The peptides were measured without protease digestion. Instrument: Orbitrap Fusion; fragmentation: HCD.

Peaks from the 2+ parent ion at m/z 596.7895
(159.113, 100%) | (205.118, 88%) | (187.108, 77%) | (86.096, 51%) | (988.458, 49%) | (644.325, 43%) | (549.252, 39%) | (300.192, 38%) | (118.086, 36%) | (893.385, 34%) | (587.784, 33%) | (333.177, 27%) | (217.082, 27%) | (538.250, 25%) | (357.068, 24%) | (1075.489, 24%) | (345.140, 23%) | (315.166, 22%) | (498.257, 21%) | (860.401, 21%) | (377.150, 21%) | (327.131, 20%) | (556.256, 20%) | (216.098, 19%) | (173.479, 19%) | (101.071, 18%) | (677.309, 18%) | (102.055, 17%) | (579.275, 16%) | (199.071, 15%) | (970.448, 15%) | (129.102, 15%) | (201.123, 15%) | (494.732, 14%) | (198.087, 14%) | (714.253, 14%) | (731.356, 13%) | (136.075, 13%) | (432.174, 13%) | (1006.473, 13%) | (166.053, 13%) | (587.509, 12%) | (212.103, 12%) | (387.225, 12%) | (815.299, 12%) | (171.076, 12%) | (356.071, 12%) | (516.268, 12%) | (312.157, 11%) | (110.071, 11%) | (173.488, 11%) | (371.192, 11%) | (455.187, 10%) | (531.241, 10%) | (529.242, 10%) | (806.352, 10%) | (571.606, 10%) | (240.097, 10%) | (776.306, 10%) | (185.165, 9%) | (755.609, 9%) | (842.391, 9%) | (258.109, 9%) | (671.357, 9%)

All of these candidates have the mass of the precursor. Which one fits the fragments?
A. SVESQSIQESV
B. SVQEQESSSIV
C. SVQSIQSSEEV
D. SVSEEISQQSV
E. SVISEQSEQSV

Option E.

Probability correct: 99%
Assignments: 86.096 is immonium L/I, 101.071 is immonium Q, 102.055 is immonium E, 118.086 is y1, 159.113 is a2, 187.108 is b2, 198.087 is int. QS-H2O, 199.071 is int. SE-H2O, 201.123 is int. IS, 205.118 is y2, 216.098 is int. QS, 217.082 is int. SE, 240.097 is int. EQ-H2O, 258.109 is int. EQ, 300.192 is b3, 315.166 is y3-H2O, 327.131 is int. SEQ-H2O, 333.177 is y3, 345.140 is int. SEQ, 387.225 is b4, 432.174 is int. SEQS, 498.257 is b5-H2O, 516.268 is b5, 531.241 is y5-H2O, 549.252 is y5, 587.784 is parent-H2O^2+, 644.325 is b6, 677.309 is y6, 731.356 is b7, 806.352 is y7, 842.391 is b8-H2O, 860.401 is b8, 893.385 is y8, 970.448 is b9-H2O, 988.458 is b9, 1006.473 is y9, 1075.489 is b10